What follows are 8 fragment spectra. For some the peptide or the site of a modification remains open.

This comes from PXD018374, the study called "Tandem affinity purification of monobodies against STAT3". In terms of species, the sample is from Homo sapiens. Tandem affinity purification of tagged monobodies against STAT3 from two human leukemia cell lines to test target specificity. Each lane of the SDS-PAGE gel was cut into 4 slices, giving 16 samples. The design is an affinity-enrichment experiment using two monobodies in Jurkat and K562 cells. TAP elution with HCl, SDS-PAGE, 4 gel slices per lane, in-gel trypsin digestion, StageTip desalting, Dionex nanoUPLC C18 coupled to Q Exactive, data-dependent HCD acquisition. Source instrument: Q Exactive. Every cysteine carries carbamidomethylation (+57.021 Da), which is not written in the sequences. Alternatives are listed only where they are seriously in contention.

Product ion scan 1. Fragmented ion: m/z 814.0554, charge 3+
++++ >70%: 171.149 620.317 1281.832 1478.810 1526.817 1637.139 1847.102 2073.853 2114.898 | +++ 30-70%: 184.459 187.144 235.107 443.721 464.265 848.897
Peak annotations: -
Best hit: unknown

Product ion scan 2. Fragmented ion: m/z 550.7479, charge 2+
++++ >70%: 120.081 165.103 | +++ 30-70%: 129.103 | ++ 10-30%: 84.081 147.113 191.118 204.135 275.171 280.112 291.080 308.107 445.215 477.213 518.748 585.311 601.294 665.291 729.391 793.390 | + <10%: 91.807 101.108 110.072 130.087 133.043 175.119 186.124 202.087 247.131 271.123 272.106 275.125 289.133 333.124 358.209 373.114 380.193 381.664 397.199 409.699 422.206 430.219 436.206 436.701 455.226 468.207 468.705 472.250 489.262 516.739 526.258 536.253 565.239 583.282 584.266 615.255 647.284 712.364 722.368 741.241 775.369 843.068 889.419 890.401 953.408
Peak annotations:
* 147.113 = y1 +K
* 204.135 = y2 +G
* 275.171 = y3 +A
* 422.206 = y4 +M[Oxidation]
* 536.253 = y5 +N
* 665.291 = y6 +E
* 793.390 = y7 +K
* 397.199 = y7 2+
* 953.408 = y8 +C
* 477.213 = y8 2+
* 308.107 = b2 +FC
* 436.206 = b3 +K
* 565.239 = b4 +E
* 129.103 = y1-H2O
* 130.087 = y1-NH3
* 186.124 = y2-H2O
* 358.209 = y4-CH4SO
* 472.250 = y5-CH4SO
* 601.294 = y6-CH4SO
* 647.284 = y6-H2O
* 729.391 = y7-CH4SO
* 775.369 = y7-H2O
* 889.419 = y8-CH4SO
* 445.215 = y8-CH4SO 2+
* 468.207 = y8-H2O 2+
* 280.112 = a2
* 518.748 = precursor-CH4SO 2+
* 289.133 = internal CK
* 333.124 = internal NM[Oxidation]A
* 84.081 = immonium K-NH3
* 101.108 = immonium K
* 120.081 = immonium F
* 133.043 = immonium C(cam)
Best hit: FCKENM[Oxidation]AGK (high)
Chemical formula: C45H73N13O15S2
Error: +2.0 ppm
Species: Homo sapiens

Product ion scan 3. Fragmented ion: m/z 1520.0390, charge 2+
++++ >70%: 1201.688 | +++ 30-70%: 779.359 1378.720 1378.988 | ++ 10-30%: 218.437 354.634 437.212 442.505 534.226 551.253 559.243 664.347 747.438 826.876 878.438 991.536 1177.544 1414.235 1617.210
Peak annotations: -
Best hit: unknown

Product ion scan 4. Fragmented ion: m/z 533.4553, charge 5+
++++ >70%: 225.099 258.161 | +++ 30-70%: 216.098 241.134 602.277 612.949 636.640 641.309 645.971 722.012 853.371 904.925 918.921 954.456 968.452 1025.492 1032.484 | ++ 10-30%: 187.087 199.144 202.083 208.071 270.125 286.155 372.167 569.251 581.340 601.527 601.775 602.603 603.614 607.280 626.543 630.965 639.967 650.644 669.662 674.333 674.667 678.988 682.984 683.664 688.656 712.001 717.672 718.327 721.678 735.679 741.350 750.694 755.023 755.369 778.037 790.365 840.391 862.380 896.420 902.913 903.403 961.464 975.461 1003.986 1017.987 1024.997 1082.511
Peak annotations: -
Best hit: none found

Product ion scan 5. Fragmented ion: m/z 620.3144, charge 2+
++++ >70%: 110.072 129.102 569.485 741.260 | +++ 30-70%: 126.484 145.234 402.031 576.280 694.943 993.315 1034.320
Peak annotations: -
Best hit: not identified

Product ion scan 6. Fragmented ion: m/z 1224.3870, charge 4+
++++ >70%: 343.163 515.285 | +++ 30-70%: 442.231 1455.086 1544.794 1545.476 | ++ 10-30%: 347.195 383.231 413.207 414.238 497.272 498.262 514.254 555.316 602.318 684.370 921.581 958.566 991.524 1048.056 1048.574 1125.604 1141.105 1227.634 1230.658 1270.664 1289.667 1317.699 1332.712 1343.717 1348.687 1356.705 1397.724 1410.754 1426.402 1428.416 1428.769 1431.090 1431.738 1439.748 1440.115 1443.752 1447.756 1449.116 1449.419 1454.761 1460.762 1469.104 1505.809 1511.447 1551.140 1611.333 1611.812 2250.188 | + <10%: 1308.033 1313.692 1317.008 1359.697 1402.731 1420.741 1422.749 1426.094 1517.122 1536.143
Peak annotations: -
Best hit: unknown

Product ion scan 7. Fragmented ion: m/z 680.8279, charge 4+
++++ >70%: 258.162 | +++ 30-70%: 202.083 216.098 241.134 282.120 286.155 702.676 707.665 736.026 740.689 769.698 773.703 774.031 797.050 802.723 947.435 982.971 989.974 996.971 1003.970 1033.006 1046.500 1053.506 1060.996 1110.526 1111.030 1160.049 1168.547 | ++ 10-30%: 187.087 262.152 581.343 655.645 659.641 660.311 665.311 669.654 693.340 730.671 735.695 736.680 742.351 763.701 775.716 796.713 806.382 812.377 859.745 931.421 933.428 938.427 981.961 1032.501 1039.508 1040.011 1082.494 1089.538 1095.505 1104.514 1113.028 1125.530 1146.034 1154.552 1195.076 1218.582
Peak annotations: -
Best hit: no confident match

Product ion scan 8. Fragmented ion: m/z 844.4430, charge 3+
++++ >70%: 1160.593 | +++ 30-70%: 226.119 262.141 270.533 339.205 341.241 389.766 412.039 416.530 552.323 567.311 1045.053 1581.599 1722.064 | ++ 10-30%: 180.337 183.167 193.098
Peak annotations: -
Best hit: not identified